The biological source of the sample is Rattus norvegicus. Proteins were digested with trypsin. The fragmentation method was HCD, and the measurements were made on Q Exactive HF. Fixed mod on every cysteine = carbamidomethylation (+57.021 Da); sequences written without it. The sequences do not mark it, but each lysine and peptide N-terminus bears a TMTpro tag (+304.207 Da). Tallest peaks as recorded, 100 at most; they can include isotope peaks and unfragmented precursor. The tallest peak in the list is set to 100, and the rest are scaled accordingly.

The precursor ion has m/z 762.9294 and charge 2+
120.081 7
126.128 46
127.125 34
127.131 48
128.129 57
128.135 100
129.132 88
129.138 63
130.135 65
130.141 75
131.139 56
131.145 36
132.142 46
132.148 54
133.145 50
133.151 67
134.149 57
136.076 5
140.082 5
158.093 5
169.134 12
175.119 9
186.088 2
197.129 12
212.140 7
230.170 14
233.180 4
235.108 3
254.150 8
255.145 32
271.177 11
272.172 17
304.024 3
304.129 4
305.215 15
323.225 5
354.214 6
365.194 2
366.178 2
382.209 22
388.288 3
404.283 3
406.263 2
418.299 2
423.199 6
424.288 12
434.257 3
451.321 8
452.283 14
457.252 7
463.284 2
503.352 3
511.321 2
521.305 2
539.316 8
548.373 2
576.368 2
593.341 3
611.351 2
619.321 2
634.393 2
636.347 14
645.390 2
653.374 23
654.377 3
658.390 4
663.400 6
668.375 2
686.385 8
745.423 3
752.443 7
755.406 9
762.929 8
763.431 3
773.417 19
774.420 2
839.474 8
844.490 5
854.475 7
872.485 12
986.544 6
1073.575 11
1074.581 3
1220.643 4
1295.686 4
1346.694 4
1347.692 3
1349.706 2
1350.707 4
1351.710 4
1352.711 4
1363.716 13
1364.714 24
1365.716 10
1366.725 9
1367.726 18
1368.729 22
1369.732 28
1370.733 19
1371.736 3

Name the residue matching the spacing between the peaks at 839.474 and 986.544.
The difference is 147.070, which corresponds to phenylalanine (F), residue mass 147.068.

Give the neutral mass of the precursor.
1523.844 Da, found by subtracting 1.00728 from the m/z and multiplying the difference by 2.

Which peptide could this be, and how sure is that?
FSFSVPVGQPR
Conf.: high
Other contenders: none found

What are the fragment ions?
120.081 Imm-F
126.128 reporter
127.125 reporter
127.131 reporter
128.129 reporter
128.135 reporter
129.132 reporter
129.138 reporter
130.135 reporter
130.141 reporter
131.139 reporter
131.145 reporter
132.142 reporter
132.148 reporter
133.145 reporter
133.151 reporter
134.149 reporter
158.093 y1-NH3
169.134 int VP-CO
175.119 y1
186.088 int GQ
197.129 int VP
235.108 int SF
254.150 int PVG
255.145 y2-NH3
272.172 y2
305.215 cleaved tag
382.209 int PVGQ
424.288 a1
452.283 b1
457.252 y4
511.321 a2
521.305 b2-H2O
539.316 b2
636.347 y6-NH3
653.374 y6
654.377 y6 isotope
658.390 a3
668.375 b3-H2O
686.385 b3
745.423 a4
752.443 y7
755.406 b4-H2O
762.929 p 2+
763.431 p 2+ isotope
773.417 b4
774.420 b4 isotope
839.474 y8
844.490 a5
854.475 b5-H2O
872.485 b5
986.544 y9
1073.575 y10
1074.581 y10 isotope

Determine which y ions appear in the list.
y1, y2, y4, y6, y7, y8, y9 and y10.

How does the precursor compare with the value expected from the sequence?
The calculated value is m/z 762.9283, and the resulting error is +1.4 ppm.